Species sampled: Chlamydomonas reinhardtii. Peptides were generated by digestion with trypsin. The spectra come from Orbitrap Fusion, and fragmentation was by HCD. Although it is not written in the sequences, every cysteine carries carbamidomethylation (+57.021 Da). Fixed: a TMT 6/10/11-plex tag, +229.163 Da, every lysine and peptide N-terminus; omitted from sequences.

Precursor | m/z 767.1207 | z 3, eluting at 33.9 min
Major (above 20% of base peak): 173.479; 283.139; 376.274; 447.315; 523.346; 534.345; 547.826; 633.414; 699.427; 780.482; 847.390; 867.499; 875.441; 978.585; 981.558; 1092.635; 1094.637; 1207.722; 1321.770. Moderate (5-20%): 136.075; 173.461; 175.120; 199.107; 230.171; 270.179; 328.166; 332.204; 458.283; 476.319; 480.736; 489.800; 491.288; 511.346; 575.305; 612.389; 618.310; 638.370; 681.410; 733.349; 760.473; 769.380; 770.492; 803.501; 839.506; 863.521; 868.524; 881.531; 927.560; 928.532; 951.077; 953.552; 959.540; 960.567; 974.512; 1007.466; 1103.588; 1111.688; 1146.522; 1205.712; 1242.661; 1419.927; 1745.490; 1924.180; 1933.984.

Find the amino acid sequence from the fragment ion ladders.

Given a precursor m/z of 767.1207 and a charge of 3+, the neutral mass equals 2298.340 Da.

Reading from the C-terminal end, the y series starts at water plus a proton (19.018):
y1 376.274: +357.256 = K(+229.16)
y2 447.315: +71.041 = A
y3 534.345: +87.030 = S
y4 633.414: +99.069 = V
y5 780.482: +147.068 = F
y6 881.531: +101.049 = T
y7 978.585: +97.054 = P
y8 1092.635: +114.050 = N
y9 1205.712: +113.077 = L/I
From the final y ion to the full peptide (MH+): 1093.64 = an unread stretch

b ions read from the N-terminal end; the starting point is a proton (1.007):
b ion 511.346: +510.339 = an unread stretch
b ion 612.389: +101.043 = T
b ion 699.427: +87.038 = S
b ion 981.558: +282.131 = an unread stretch
b ion 1094.637: +113.079 = L/I
b ion 1207.722: +113.085 = L/I
b ion 1321.770: +114.048 = N

Together the steps give <gap 510.339>TS<gap 282.131>LLNPTFVSAK, with each open stretch written as its mass. L = Leu or Ile.

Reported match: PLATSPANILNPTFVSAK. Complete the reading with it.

(tmt)-PLA weighs 510.337, for the gap of 510.339.
PAN weighs 282.133, for the gap of 282.131.
Its calculated mass is 2298.335 Da, and the precursor gives 2298.340.

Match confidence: 99%
Marked peaks: 199.107 -> internal-PT, 230.171 -> intact tag, 283.139 -> internal-PAN, 376.274 -> y1, 447.315 -> y2, 489.800 -> y7^2, 511.346 -> b3, 534.345 -> y3, 612.389 -> b4, 633.414 -> y4, 681.410 -> b5-18, 699.427 -> b5, 780.482 -> y5, 863.521 -> y6-18, 881.531 -> y6, 960.567 -> y7-18, 978.585 -> y7, 981.558 -> b8, 1092.635 -> y8, 1094.637 -> b9, 1205.712 -> y9, 1207.722 -> b10, 1321.770 -> b11